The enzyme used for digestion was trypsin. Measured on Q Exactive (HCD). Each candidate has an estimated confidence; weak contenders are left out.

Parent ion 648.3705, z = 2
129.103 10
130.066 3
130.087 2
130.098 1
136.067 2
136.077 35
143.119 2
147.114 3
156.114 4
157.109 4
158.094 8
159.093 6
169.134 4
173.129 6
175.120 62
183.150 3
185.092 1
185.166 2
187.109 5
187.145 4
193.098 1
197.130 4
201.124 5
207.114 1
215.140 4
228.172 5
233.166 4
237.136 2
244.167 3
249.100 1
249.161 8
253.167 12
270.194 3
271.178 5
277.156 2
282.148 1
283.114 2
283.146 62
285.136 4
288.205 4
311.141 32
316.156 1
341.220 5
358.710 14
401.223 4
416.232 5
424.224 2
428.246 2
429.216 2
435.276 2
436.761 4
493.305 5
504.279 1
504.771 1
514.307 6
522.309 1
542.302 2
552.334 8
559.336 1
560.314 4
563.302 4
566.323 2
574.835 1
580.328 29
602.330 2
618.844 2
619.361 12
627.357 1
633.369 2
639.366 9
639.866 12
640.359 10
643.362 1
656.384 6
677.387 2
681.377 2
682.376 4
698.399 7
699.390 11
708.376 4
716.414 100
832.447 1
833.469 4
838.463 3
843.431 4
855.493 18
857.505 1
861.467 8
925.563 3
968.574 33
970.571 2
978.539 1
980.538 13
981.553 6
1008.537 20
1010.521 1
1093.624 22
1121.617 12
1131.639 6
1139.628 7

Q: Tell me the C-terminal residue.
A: Residue: arginine (R).

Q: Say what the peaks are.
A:
- y6, 716.414
- y1, 175.120
- a2, 283.146
- immonium Y, 136.077
- y8-NH3, 968.574
- b2, 311.141
- b4, 580.328
- a9, 1093.624
- b8, 1008.537
- y7-NH3, 855.493
- y6(2+), 358.710
- a8, 980.538
- b9, 1121.617
- y5, 619.361
- p-H2O(2+)+i, 639.866
- y6-NH3, 699.390
- p-H2O(2+), 639.366
- y1-NH3, 158.094
- int YL-CO, 249.161
- a4, 552.334
- b7, 861.467
- y6-H2O, 698.399
- y9-NH3, 1131.639
- y8(2+), 493.305
- y2-NH3, 271.178
- y2, 288.205
- a7, 833.469
- y1-H2O, 157.109
- y7(2+), 436.761
- b4-NH3, 563.302
- y2-H2O, 270.194
- int PPSFL, 542.302
- y7-NH3(2+), 428.246
- int YL, 277.156
- b3, 424.224
- b5, 677.387
- y5-NH3, 602.330
- int PPSF, 429.216
- y9-NH3(2+), 566.323
- y3, 435.276
- y9(2+), 574.835
- int PS, 185.092
- y4, 522.309
- int PPS, 282.148
- b8(2+), 504.771

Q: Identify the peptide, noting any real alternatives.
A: FYLRPPSFLR
Estimated confidence: 99%
Other contenders: none found

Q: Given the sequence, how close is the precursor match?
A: theoretical_mz=648.3666; error=+6.0 ppm.